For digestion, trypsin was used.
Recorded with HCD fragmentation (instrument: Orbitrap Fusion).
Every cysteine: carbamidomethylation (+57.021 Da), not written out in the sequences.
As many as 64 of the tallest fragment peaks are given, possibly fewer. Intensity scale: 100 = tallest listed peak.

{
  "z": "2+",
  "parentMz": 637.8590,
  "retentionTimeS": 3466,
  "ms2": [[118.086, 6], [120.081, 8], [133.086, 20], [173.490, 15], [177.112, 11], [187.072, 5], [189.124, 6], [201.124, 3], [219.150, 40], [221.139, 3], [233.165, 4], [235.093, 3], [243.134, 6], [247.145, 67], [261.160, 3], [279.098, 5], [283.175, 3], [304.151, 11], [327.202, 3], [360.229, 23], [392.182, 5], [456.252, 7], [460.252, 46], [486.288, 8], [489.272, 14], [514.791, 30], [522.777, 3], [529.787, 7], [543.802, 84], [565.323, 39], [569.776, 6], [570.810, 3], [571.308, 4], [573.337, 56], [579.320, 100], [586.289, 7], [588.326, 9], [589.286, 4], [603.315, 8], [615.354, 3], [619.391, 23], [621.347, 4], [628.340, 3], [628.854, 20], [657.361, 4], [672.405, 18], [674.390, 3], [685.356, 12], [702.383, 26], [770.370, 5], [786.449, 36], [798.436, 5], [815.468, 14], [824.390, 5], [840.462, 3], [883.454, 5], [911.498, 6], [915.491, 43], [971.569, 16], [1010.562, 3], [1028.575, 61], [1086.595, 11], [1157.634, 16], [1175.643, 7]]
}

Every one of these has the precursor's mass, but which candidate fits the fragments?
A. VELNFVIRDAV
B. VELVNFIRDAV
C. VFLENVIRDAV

The answer is C, VFLENVIRDAV.

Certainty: 0.99
Fragment assignments: y1 118.086 | y2 189.124 | y3 304.151 | y4 460.252 | y5 573.337 | y6 672.405 | y7 786.449 | y8 915.491 | y9 1028.575 | y9^2 514.791 | y10 1175.643 | y10^2 588.326 | b2 247.145 | b3 360.229 | b4 489.272 | b5 603.315 | b6 702.383 | b7 815.468 | b8 971.569 | b8^2 486.288 | b9 1086.595 | b9^2 543.802 | b10 1157.634 | b10^2 579.320 | y9-18 1010.562 | b5-17 586.289 | b6-17 685.356 | b7-17 798.436 | b10-17^2 570.810 | a2 219.150 | a6 674.390 | parent-18^2 628.854 | internal DA 187.072 | internal FL-28 233.165 | internal LE 243.134 | internal FL 261.160 | internal NVI 327.202 | imm F 120.081 | b10-17^2 M+1 571.308